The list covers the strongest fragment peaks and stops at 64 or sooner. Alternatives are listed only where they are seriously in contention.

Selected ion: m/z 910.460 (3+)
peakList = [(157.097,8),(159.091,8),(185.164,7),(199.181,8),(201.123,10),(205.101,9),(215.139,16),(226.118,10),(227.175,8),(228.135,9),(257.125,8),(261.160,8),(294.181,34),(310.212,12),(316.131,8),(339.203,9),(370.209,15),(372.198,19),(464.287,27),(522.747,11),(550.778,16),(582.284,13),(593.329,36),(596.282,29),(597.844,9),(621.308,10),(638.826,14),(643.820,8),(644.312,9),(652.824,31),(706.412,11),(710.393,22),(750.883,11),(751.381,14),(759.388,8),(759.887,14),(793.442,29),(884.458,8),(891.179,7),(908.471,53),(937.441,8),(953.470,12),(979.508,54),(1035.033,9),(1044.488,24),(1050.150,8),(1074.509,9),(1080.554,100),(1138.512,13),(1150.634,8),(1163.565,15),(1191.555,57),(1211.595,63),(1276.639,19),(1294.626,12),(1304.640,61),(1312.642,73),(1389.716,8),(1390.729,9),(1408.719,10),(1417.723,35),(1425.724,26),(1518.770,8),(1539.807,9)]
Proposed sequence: TNRPQLSSC(+57.02)FLLTMTADSIEGIFK [99%]
Modifications: carbamidomethylation on C9; Molecular formula: C119H193N31O38S2; Matched intensity: 79%; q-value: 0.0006; Protein: Ribonucleoside-diphosphate reductase large subunit (RnrL, P48591); Protein positions: 221-244
Fragment assignments:
- y10, 1080.554
- y12, 1312.642
- y11, 1211.595
- b11, 1304.640
- b10, 1191.555
- y9, 979.508
- y8, 908.471
- y5, 593.329
- b12, 1417.723
- y2, 294.181
- b11(2+), 652.824
- y7, 793.442
- b10(2+), 596.282
- y4, 464.287
- y13, 1425.724
- b9, 1044.488
- b6, 710.393
- a11, 1276.639
- b3, 372.198
- int LT, 215.139
- a10, 1163.565
- b13-NH3(2+), 751.381
- b13(2+), 759.887
- y12-H2O, 1294.626
- b9(2+), 522.747
- y6, 706.412
- b13-H2O(2+), 750.883
- int PQ, 226.118
- int LS, 201.123
- b11-NH3(2+), 644.312
- int PQL, 339.203
- b13, 1518.770
- b8, 884.458
- int FL, 261.160
- int LL, 227.175
- int LL-CO, 199.181
- b11-H2O(2+), 643.820

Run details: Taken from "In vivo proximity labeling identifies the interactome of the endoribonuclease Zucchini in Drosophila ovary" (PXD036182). Taxon: Drosophila melanogaster. Conditions of this sample: material: ovary; genotype: transgenic Zucchini-TurboID; treatment: bait: Zucchini-TurboID; extract: streptavidin-enriched biotinylated peptides. Protein digestion was performed with trypsin. The mass spectrometer used was Orbitrap Eclipse, with HCD as the fragmentation method.